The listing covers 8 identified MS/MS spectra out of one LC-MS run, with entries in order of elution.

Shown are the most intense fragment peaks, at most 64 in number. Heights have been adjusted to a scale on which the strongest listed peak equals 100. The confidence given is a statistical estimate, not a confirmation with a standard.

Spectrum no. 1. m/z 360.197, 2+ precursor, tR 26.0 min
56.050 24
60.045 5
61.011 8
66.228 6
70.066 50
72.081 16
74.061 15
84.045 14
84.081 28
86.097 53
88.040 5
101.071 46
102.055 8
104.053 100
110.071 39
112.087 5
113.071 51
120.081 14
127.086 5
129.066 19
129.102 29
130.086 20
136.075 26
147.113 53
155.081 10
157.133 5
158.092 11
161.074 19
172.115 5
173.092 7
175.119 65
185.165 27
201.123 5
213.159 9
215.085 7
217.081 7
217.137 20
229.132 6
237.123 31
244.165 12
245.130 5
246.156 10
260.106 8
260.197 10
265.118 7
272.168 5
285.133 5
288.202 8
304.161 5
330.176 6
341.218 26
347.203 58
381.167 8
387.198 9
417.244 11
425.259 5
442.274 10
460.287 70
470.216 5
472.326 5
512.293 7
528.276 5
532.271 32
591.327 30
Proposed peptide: GAMLTAR [98%]
Modified residues: none
Calculated mass: 718.3796 Da
Intensity explained: 41%
Assigned peaks: 74.061 is immonium T, 86.097 is immonium L/I, 101.071 is a2+, 104.053 is immonium M, 112.087 is immonium R-NH3, 129.066 is b2+, 158.092 is y1-NH3+, 175.119 is y1+, 229.132 is y2-NH3+, 246.156 is y2+, 260.106 is b3+, 330.176 is y3-NH3+, 347.203 is y3+, 442.274 is y4-H2O+, 460.287 is y4+, 591.327 is y5+

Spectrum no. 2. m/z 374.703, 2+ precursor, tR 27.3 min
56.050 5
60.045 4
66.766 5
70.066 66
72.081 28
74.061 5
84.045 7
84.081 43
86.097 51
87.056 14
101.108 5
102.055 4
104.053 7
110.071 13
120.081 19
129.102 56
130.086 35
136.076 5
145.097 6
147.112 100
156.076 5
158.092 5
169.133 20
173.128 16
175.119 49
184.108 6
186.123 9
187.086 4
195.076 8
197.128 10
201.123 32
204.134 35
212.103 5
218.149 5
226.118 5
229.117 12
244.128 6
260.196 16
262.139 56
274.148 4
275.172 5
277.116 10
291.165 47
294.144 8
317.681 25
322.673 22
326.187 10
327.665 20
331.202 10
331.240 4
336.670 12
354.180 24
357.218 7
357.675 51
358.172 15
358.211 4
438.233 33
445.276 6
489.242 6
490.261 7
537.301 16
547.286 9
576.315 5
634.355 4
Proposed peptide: NPVFSGK [99%]
Modified residues: none
Calculated mass: 747.3915 Da
Intensity explained: 49%
Assigned peaks: 60.045 is immonium S, 70.066 is immonium P, 72.081 is immonium V, 84.081 is immonium K-NH3, 87.056 is a1+, 101.108 is immonium K, 120.081 is immonium F, 129.102 is y1-H2O+, 130.086 is y1-NH3+, 147.112 is y1+, 184.108 is a2+, 186.123 is y2-H2O+, 195.076 is b2-NH3+, 204.134 is y2+, 212.103 is b2+, 291.165 is y3+, 294.144 is b3-NH3+, 317.681 is y6++, 438.233 is y4+, 537.301 is y5+, 634.355 is y6+

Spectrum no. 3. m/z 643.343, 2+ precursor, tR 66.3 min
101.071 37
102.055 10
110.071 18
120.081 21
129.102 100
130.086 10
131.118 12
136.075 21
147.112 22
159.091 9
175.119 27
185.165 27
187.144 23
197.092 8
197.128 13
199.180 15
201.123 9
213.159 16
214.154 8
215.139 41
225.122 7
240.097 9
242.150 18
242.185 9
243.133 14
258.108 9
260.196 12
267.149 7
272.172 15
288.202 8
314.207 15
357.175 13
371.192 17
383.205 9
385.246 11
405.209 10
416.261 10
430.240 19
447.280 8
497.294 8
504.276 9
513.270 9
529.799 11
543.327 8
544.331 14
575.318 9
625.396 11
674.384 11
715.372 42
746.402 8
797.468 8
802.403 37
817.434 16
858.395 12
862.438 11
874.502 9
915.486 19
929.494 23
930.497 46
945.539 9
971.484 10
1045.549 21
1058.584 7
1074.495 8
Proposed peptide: LEQLSPSDLQR [99%]
Modified residues: none
Calculated mass: 1284.6674 Da
Intensity explained: 26%
Assigned peaks: 101.071 is immonium Q, 102.055 is immonium E, 175.119 is y1+, 215.139 is a2+, 225.122 is b2-H2O+, 243.133 is b2+, 357.175 is int DLQ, 371.192 is b3+, 416.261 is y3+, 715.372 is y6+, 802.403 is y7+, 915.486 is y8+

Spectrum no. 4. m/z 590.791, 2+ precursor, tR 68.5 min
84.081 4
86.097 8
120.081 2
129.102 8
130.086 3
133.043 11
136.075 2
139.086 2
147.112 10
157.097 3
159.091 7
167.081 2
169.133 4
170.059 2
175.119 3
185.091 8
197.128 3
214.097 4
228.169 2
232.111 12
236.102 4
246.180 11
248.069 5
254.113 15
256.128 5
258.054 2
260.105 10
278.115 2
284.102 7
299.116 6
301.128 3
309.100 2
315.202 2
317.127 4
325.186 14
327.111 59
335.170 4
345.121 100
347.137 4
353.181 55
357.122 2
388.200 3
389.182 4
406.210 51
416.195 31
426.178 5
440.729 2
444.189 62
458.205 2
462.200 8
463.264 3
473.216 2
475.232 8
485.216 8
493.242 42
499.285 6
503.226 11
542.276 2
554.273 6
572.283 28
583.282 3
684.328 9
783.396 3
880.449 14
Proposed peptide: WNPVTGYTSR [90%]
Modified residues: none
Calculated mass: 1179.5673 Da
Intensity explained: 7%
Assigned peaks: 136.075 is immonium Y, 159.091 is immonium W, 175.119 is y1+, 284.102 is b2-NH3+, 301.128 is b2+, 440.729 is y8++, 583.282 is y5+, 684.328 is y6+, 783.396 is y7+, 880.449 is y8+

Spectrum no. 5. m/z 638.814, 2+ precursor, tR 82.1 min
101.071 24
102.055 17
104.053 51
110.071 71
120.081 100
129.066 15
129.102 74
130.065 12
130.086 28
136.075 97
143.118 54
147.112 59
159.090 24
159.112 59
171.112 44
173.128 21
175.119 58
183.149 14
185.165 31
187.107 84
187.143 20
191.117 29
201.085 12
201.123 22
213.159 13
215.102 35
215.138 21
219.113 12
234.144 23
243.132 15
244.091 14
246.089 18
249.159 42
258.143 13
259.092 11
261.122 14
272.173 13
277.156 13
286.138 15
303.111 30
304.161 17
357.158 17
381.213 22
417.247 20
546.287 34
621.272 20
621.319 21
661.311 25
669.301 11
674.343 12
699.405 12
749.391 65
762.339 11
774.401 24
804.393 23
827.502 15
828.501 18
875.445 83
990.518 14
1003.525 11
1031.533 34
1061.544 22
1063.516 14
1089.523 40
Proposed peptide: MNGVTLDLEER [99%]
Modified residues: none
Calculated mass: 1275.6129 Da
Intensity explained: 21%
Assigned peaks: 102.055 is immonium E, 104.053 is immonium M, 175.119 is y1+, 246.089 is b2+, 303.111 is b3+, 304.161 is y2+, 546.287 is y4+, 661.311 is y5+, 774.401 is y6+, 875.445 is y7+, 1031.533 is y9+

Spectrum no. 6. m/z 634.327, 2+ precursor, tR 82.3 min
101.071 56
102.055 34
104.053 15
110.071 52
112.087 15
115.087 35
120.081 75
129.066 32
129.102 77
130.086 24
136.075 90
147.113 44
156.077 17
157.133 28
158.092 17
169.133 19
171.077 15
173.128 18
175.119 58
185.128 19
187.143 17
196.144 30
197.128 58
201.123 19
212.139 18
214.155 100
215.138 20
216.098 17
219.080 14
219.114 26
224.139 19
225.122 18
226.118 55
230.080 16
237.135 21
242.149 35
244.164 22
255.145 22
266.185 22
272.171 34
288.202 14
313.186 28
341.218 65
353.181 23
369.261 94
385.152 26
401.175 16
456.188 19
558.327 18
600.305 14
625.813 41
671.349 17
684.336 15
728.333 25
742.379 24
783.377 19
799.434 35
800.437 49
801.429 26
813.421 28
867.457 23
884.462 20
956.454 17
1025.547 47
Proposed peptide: REDSFTFIPR [90%]
Modified residues: none
Calculated mass: 1266.6357 Da
Intensity explained: 16%
Assigned peaks: 102.055 is immonium E, 112.087 is immonium R-NH3, 120.081 is immonium F, 158.092 is y1-NH3+, 175.119 is y1+, 255.145 is y2-NH3+, 272.171 is y2+, 401.175 is b3+, 625.813 is precursor-NH3++, 867.457 is y7+

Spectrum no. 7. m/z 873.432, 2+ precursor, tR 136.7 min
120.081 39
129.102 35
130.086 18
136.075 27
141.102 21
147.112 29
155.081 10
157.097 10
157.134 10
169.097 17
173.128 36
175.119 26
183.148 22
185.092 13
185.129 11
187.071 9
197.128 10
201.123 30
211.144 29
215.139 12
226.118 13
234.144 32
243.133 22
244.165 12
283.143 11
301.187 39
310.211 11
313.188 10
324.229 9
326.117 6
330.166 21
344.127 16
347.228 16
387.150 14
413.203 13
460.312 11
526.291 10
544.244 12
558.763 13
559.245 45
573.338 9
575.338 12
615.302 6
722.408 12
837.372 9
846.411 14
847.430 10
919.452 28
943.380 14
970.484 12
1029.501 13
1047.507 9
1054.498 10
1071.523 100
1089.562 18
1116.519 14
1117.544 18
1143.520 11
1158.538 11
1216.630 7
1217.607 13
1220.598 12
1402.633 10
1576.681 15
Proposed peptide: SIEMTIPQFQNFYK [90%]
Modified residues: none
Calculated mass: 1744.8494 Da
Intensity explained: 36%
Assigned peaks: 120.081 is immonium F, 129.102 is y1-H2O+, 130.086 is y1-NH3+, 136.075 is immonium Y, 147.112 is y1+, 173.128 is a2+, 201.123 is b2+, 330.166 is b3+, 544.244 is b5-H2O+, 846.411 is y6+, 1029.501 is b9-H2O+, 1047.507 is b9+, 1054.498 is y8-NH3+, 1071.523 is y8+, 1158.538 is b10-NH3+

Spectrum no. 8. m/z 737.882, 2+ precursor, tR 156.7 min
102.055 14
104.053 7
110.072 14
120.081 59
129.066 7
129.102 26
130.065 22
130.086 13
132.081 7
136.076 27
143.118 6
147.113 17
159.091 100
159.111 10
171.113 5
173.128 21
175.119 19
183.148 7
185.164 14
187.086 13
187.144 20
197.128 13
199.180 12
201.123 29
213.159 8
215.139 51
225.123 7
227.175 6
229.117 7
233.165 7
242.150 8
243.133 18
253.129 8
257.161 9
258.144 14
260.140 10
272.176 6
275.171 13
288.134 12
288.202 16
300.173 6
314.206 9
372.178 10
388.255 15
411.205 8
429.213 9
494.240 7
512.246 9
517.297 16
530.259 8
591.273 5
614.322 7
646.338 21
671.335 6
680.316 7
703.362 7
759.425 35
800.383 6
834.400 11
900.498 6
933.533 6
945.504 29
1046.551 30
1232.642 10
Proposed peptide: ELWTWLEELQK [99%]
Modified residues: none
Calculated mass: 1473.7504 Da
Intensity explained: 53%
Assigned peaks: 102.055 is a1+, 129.102 is y1-H2O+, 130.086 is y1-NH3+, 147.113 is y1+, 159.091 is immonium W, 215.139 is a2+, 225.123 is b2-H2O+, 242.150 is int LQ, 243.133 is b2+, 257.161 is y2-H2O+, 258.144 is y2-NH3+, 260.140 is int WT-CO, 272.176 is int LW-CO, 275.171 is y2+, 288.134 is int WT, 300.173 is int LW, 372.178 is int LEE, 388.255 is y3+, 411.205 is b3-H2O+, 429.213 is b3+, 512.246 is b4-H2O+, 517.297 is y4+, 530.259 is b4+, 646.338 is y5+, 759.425 is y6+, 945.504 is y7+, 1046.551 is y8+

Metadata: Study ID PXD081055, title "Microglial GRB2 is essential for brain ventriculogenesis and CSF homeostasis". This one is from Mus musculus. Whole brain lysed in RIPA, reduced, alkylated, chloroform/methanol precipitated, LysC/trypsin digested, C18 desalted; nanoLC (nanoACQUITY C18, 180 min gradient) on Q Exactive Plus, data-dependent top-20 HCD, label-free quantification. Experimental condition: material: whole brain; genotype: wild type (Grb2 fl/fl control). Proteolytic enzyme: trypsin. How were the spectra acquired? On Q Exactive Plus, using HCD.